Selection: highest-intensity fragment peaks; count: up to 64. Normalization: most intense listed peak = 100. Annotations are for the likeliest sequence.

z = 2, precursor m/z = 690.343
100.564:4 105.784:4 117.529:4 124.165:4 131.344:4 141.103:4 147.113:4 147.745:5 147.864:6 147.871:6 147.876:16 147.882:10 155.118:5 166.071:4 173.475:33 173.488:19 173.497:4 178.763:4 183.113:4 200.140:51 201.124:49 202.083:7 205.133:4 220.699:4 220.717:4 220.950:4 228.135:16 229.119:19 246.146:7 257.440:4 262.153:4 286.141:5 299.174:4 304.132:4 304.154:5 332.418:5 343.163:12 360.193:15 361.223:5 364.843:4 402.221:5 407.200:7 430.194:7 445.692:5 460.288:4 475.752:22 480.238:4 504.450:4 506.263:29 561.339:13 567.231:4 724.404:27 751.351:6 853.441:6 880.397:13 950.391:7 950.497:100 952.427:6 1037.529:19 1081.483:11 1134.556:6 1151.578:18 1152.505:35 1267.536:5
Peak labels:
- y8, 950.497
- int(LN-CO), 200.140
- a2, 201.124
- y6, 724.404
- y8++, 475.752
- y9, 1037.529
- b2, 229.119
- y10, 1151.578
- int(LN), 228.135
- y5, 561.339
- b3, 343.163
- int(NS), 202.083
- b4, 430.194
- y7, 853.441
- y10-NH3, 1134.556
- y3, 361.223
- y4, 460.288
- y2, 262.153
Best hit: DLNSPEYTVVSR
How sure: almost certain, 99%
Elemental formula: C59H94N16O22; Cleavages seen: 9 of 11; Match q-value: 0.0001; From protein: Amino acid ABC transporter, periplasmic amino acid-binding protein (DVU_0966, Q72DG3); Residues: 145-156; Species: Nitratidesulfovibrio vulgaris; Precursor neutral mass: 1378.671 Da

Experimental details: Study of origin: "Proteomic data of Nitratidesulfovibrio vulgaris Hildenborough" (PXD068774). Sample organism: Nitratidesulfovibrio vulgaris str. Hildenborough. Cell pellets freeze-thaw lysed, deoxycholate, DTT/IAA, in-solution trypsin digestion, BSA spike, C18 ziptip desalting; nanoLC C18 120-min gradient, Orbitrap Fusion positive mode, CID MS2 in ion trap, label-free. Experimental condition: strain: Hildenborough DSM 644; material: whole cell pellet; treatment: no sulfamethoxazole; dose: 0 µM; medium: hydrogen, acetate, sulfate; time: day 31, late stationary phase; extract: tryptic digest of crude extract. The protein sample was treated with trypsin for digestion. Recorded with HCD fragmentation (instrument: Orbitrap Fusion).